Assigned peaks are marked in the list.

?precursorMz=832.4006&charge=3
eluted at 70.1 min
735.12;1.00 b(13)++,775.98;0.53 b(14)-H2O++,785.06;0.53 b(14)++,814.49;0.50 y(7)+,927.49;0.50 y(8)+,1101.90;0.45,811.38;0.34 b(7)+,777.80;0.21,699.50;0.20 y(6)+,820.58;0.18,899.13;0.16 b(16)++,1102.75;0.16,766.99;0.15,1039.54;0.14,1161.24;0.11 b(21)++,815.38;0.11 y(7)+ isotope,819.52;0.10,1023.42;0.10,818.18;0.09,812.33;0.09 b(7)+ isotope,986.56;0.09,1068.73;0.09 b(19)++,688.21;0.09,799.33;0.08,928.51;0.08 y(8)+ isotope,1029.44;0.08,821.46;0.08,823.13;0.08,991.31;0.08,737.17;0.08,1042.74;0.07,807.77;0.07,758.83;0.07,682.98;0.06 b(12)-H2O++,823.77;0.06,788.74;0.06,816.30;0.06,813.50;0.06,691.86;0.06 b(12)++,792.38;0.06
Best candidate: HLQDSTEPPTFESVIDPLENAR [90%]
PTMs: none
Formula: C108H167N29O39
Theoretical neutral mass: 2494.1976 Da
Precursor mass error: -7.1 ppm
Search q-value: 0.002
Observed mass: 2494.180 Da

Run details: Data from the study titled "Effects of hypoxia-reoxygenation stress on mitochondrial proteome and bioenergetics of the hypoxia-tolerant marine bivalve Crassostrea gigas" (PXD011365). This sample is of Magallana gigas origin. Conditions of this sample: material: gill mitochondria. Digestion enzyme: trypsin. Which fragmentation method? CID. Fragment masses are of low resolution, good to about 0.5 m/z.